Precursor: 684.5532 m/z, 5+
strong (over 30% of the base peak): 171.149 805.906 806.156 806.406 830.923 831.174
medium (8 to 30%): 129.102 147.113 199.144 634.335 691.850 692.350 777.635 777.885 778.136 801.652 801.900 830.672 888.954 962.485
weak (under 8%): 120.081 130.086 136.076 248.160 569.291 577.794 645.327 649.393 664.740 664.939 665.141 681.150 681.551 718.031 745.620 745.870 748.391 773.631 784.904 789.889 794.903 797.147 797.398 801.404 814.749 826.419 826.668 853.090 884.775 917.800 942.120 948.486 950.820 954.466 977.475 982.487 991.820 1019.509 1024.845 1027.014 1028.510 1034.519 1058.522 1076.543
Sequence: VVIQRHEDNLRTEGEFIDLTVRNDYSATK [fairly high]
Elemental formula: C147H236N44O50
Precursor mass error: +0.6 ppm
Source protein: Titin isoform X1 (LOC113495447, A0A7E5VNR1)
Observed mass: 3417.730 Da
Residues whose order the peaks leave open: I3-E7, N9-E15, T20-V21, R22-D24, Y25-A27
Fragment matches: [(171.149, "a2"), (634.335, "y11^2"), (199.144, "b2"), (147.113, "y1"), (692.350, "y12^2 13C"), (691.850, "y12^2"), (962.485, "b16^2"), (888.954, "b15^2"), (129.102, "y1-H2O"), (120.081, "F immonium"), (665.141, "y28^5 13C2"), (130.086, "y1-NH3"), (248.160, "y2"), (664.740, "y28^5"), (814.749, "y21^3"), (136.076, "Y immonium"), (569.291, "y5"), (950.820, "b24^3"), (748.391, "y13^2"), (853.090, "y22^3"), (664.939, "y28^5 13C"), (718.031, "b18^3"), (681.150, "precursor-NH3^5"), (1076.543, "b18^2"), (954.466, "y8"), (577.794, "y10^2")]

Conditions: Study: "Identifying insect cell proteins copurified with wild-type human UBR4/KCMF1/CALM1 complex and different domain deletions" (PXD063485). Biological source: Trichoplusia ni. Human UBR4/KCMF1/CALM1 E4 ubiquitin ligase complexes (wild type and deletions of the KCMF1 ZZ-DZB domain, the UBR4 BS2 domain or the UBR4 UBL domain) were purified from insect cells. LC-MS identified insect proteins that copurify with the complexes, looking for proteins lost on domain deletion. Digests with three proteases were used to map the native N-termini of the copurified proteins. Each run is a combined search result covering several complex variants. Recorded for this sample: strain: High Five cells; material: purified recombinant human UBR4/KCMF1/CALM1 complex with copurified insect proteins; extract: HisTrap affinity and size-exclusion purification. The sample was digested using trypsin. Setup: Orbitrap Exploris 480, HCD.